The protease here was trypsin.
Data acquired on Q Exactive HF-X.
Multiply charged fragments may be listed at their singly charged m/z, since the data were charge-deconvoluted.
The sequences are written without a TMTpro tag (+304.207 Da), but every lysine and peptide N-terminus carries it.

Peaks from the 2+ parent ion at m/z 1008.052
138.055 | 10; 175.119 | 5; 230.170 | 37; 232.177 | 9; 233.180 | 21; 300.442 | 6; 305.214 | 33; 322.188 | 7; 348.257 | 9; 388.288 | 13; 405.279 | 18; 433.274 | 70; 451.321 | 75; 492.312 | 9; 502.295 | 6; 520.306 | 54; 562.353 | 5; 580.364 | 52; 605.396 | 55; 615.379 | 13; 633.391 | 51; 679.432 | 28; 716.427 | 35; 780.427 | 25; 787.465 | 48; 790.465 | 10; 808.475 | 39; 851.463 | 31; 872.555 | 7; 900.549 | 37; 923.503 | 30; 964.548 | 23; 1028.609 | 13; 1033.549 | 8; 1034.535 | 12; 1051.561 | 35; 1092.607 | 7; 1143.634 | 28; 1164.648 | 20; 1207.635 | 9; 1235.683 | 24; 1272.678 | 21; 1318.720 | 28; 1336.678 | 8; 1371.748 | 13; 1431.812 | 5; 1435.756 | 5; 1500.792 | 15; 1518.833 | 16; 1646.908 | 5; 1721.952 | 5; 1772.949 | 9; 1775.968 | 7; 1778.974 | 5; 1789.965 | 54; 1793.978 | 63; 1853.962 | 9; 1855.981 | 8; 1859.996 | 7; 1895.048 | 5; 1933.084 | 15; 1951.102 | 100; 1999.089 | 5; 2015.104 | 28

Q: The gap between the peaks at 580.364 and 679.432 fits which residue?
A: The two peaks differ by 99.068; this matches valine (V), residue mass 99.068.

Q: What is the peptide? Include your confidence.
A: QSIM[Oxidation]AIQN[Deamidated]EVEK (99%)

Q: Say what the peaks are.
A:
whole tag 305.214
a1 405.279
b1 433.274
y1 451.321
a2 492.312
b2-H2O 502.295
b2 520.306
y2-H2O 562.353
y2 580.364
a3 605.396
b3-H2O 615.379
b3 633.391
y3 679.432
b4-CH4SO 716.427
b4 780.427
b5-CH4SO 787.465
y4-H2O 790.465
y4 808.475
b5 851.463
b6-CH4SO 900.549
y5 923.503
b6 964.548
b7-CH4SO 1028.609
y6-H2O 1033.549
y6-NH3 1034.535
y6 1051.561
b7 1092.607
b8-CH4SO 1143.634
y7 1164.648
b8 1207.635
y8 1235.683
b9-CH4SO 1272.678
y9-CH4SO 1318.720
b9 1336.678
b10-CH4SO 1371.748
y10-CH4SO 1431.812
b10 1435.756
b11-CH4SO 1500.792
y11-CH4SO 1518.833
parent 2015.104

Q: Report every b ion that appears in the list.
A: b1, b2, b3, b4, b5, b6, b7, b8, b9 and b10.

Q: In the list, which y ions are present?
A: y1, y2, y3, y4, y5, y6, y7 and y8.